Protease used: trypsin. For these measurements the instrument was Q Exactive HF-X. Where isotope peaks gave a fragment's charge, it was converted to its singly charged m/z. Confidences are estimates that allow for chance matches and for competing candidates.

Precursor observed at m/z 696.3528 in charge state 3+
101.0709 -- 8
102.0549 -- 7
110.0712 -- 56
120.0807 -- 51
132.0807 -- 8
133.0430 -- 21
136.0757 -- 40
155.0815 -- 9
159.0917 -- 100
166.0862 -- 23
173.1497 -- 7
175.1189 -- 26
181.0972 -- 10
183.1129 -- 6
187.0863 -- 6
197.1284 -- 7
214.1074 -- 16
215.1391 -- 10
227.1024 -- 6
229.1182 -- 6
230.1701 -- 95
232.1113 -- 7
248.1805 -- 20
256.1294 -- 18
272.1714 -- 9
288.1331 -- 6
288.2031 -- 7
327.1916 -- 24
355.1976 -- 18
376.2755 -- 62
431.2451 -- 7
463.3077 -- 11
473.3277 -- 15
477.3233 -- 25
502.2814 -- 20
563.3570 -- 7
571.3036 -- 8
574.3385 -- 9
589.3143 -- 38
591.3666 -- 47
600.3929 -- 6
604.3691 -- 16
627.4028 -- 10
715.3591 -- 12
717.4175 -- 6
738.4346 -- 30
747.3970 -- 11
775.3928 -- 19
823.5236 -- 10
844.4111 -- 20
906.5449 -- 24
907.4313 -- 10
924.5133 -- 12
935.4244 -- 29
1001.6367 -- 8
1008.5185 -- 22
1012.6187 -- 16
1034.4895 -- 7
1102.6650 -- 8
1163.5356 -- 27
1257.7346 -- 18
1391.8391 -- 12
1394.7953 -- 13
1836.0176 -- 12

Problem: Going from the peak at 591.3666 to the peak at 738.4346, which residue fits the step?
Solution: Spacing 147.0680 -> phenylalanine (F), residue mass 147.0684.

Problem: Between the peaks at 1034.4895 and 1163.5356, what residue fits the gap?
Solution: The step is 129.0461; glutamate (E) has residue mass 129.0426 and matches it.

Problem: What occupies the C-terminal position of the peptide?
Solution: Lysine [K].

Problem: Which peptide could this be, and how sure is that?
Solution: [TMT6plex]-NSASWC[Carbamidomethyl]VEWFNTK[TMT6plex] 99%

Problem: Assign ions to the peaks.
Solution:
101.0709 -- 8 [none]
102.0549 -- 7 [Imm-E]
110.0712 -- 56 [none]
120.0807 -- 51 [Imm-F]
132.0807 -- 8 [none]
133.0430 -- 21 [Imm-C(cam)]
136.0757 -- 40 [none]
155.0815 -- 9 [none]
159.0917 -- 100 [Imm-W]
166.0862 -- 23 [none]
173.1497 -- 7 [none]
175.1189 -- 26 [none]
181.0972 -- 10 [none]
183.1129 -- 6 [none]
187.0863 -- 6 [none]
197.1284 -- 7 [none]
214.1074 -- 16 [none]
215.1391 -- 10 [none]
227.1024 -- 6 [none]
229.1182 -- 6 [none]
230.1701 -- 95 [intact tag]
232.1113 -- 7 [none]
248.1805 -- 20 [none]
256.1294 -- 18 [none]
272.1714 -- 9 [none]
288.1331 -- 6 [none]
288.2031 -- 7 [none]
327.1916 -- 24 [none]
355.1976 -- 18 [none]
376.2755 -- 62 [y1]
431.2451 -- 7 [b2]
463.3077 -- 11 [none]
473.3277 -- 15 [none]
477.3233 -- 25 [y2]
502.2814 -- 20 [b3]
563.3570 -- 7 [none]
571.3036 -- 8 [b4-18]
574.3385 -- 9 [y3-17]
589.3143 -- 38 [b4]
591.3666 -- 47 [y3]
600.3929 -- 6 [none]
604.3691 -- 16 [none]
627.4028 -- 10 [none]
715.3591 -- 12 [none]
717.4175 -- 6 [none]
738.4346 -- 30 [y4]
747.3970 -- 11 [a5]
775.3928 -- 19 [b5]
823.5236 -- 10 [none]
844.4111 -- 20 [none]
906.5449 -- 24 [none]
907.4313 -- 10 [a6]
924.5133 -- 12 [y5]
935.4244 -- 29 [b6]
1001.6367 -- 8 [none]
1008.5185 -- 22 [none]
1012.6187 -- 16 [none]
1034.4895 -- 7 [b7]
1102.6650 -- 8 [none]
1163.5356 -- 27 [b8]
1257.7346 -- 18 [none]
1391.8391 -- 12 [none]
1394.7953 -- 13 [none]
1836.0176 -- 12 [none]

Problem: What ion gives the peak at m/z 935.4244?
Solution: m/z 935.4244 corresponds to b6, i.e. the first 6 residues (NSASWC), charge 1+.

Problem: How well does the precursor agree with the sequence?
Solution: Taking 696.3522 as the calculated m/z, the error equals +0.9 ppm.

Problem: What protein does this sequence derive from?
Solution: E3 ubiquitin/ISG15 ligase TRIM25 (TRIM25, Q14258), residues 545 to 557.

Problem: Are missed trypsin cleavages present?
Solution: No missed cleavages.